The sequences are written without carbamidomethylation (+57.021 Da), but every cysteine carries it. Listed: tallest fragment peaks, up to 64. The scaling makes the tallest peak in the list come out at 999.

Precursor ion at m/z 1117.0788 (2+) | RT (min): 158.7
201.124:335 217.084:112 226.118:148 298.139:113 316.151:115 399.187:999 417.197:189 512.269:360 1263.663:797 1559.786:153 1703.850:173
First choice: DTVTISGPQAPVFEFVEQLR - 90%
Mods: none; Calculated mass: 2232.1426 Da; Precursor mass error: +0.2 ppm; Taxon: Homo sapiens; Order taken from the database: D1-T2, S6-A10, P11-R20
Fragment matches: 201.124 [internal TV] | 217.084 [b2] | 226.118 [internal PQ] | 298.139 [b3-H2O] | 316.151 [b3] | 399.187 [b4-H2O] | 417.197 [b4] | 512.269 [b5-H2O] | 1263.663 [y10] | 1703.850 [y15]

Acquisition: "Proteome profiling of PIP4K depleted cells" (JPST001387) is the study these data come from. The sample was sourced from Homo sapiens. The sample: strain: U2OS; material: cells. Digest: trypsin. The mass spectrometer was Q Exactive.